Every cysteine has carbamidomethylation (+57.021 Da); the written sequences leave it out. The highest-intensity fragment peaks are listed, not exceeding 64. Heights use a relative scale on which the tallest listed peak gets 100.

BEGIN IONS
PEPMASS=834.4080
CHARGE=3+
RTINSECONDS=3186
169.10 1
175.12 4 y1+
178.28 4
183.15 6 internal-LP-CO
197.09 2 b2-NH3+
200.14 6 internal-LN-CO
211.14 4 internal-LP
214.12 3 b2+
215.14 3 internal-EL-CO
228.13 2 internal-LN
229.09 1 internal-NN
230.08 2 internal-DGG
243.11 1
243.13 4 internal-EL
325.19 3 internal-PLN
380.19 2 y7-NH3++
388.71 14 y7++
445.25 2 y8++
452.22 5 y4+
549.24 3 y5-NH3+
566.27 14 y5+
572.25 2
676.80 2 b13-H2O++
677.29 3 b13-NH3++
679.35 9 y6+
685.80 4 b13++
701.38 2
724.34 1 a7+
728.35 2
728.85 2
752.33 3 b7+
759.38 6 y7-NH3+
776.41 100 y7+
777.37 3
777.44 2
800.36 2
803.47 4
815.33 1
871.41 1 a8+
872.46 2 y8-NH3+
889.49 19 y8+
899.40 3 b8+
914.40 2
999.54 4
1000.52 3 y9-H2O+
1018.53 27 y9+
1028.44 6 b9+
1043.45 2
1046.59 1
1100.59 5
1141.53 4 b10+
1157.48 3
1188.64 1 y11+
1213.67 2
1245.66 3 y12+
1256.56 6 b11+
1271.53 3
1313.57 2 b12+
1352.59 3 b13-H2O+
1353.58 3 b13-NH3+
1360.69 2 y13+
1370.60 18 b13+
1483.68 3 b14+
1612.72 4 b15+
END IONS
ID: VNNEGTHFELDGGIELPLNGGYR - near certain, 99%
Modified residues: none | Molecular formula: C109H165N31O37 | Calculated mass: 2500.1983 Da | Precursor error: +1.6 ppm | Matched intensity: 86% | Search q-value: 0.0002 | Source protein: sn-glycerol-3-phosphate import ATP-binding protein UgpC (ugpC, P10907) | Location: 247-269 | Order not fixed by the main ion series: V1-N2, N3-H7, G20-Y22

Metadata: Origin (species): Escherichia coli. The sample: run type: fraction series; strain: K12; material: affinity pull-down eluate from cell lysate; genotype: SPA-tagged nusG; treatment: anti-FLAG pull-down, bait NusG; extract: sulfo-SDA crosslinked tryptic peptides, peptide size exclusion fraction; fraction: SEC fraction 08. The protease used was trypsin. The instrument in this experiment was Orbitrap Fusion Lumos.